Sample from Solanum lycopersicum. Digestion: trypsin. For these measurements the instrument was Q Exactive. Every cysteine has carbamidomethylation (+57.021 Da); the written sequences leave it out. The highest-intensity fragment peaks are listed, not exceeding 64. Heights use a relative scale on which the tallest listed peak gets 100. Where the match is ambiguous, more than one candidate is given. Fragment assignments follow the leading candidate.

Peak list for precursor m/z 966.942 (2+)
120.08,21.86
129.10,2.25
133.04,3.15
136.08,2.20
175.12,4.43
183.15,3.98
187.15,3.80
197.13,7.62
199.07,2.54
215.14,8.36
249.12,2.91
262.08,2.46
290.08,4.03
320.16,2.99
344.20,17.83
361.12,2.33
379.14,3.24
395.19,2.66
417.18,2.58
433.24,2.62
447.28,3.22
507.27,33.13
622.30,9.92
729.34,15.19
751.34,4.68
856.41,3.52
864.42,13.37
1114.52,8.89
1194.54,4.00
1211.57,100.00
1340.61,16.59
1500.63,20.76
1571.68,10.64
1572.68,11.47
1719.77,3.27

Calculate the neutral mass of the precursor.
By the relation M = (m/z − 1.00728) × 2, M is 1931.869 Da.

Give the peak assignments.
y1+ +R 175.12 | y4+ +GFQ 507.27 | y5+ +D 622.30 | y6+ +E 751.34 | y7+ +L 864.42 | y9+ +SY 1114.52 | y10+ +P 1211.57 | y11+ +E 1340.61 | y12+ +C 1500.63 | y13+ +A 1571.68 | b2+ +IT 215.14 | b4+ +FA 433.24 | y10-NH3+ 1194.54 | b2-H2O+ 197.13 | b3-H2O+ 344.20 | a2+ 187.15 | int TF 249.12 | int CE-CO 262.08 | int CE 290.08 | int TFA 320.16 | int ACE 361.12 | int FAC 379.14 | immonium F 120.08 | immonium C(cam) 133.04 | immonium Y 136.08 | y13+ isotope 1572.68

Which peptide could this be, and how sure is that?
ITFACEPSYLEDGFQR 0.99

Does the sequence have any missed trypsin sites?
Missed cleavages: none.

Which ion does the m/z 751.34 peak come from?
What appears at m/z 751.34 is y6+, namely the last 6 residues (EDGFQR), charge 1+.

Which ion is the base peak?
The annotation at m/z 1211.57 is y10+, which stands for the last 10 residues (PSYLEDGFQR), charge 1+.